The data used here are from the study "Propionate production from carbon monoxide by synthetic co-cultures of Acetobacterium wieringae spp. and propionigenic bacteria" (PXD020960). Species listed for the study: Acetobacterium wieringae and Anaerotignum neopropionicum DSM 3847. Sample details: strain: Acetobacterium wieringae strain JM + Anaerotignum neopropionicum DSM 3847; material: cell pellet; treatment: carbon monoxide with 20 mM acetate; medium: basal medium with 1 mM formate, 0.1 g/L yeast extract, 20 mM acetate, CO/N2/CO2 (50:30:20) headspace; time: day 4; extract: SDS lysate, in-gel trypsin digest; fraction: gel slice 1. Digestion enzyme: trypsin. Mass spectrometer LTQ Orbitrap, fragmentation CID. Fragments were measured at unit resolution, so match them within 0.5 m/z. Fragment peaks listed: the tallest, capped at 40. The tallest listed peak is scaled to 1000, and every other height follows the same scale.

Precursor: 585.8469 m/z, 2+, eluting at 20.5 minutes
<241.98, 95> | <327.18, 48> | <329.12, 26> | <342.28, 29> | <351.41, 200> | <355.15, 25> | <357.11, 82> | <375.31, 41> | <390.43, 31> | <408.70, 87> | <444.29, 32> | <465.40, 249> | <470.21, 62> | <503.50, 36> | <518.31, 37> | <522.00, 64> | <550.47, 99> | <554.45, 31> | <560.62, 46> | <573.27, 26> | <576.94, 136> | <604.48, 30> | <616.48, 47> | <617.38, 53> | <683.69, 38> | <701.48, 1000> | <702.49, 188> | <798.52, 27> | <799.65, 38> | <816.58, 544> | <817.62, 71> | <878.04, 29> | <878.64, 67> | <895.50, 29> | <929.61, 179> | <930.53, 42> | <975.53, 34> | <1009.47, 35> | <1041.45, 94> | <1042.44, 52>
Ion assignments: y3 at 375.31, y4 at 503.50, y5 at 604.48, y6 at 701.48, y6(2+) at 351.41, y7 at 816.58, y7(2+) at 408.70, y8 at 929.61, y8(2+) at 465.40, y9(2+) at 522.00, y10(2+) at 550.47, b3 at 241.98, b4 at 355.15, b5 at 470.21, b9 at 895.50, y3-18 at 357.11, y7-18 at 798.52, b9-17 at 878.64, a4 at 327.18, precursor-18(2+) at 576.94, y6 isotope at 702.49, y7 isotope at 817.62, y8 isotope at 930.53
Putative IDs:
1) AGIIDPTKVTR - 0.99
Chemical formula: C51H91N15O16 | Monoisotopic mass: 1169.6768 Da | Measured neutral mass: 1169.679 Da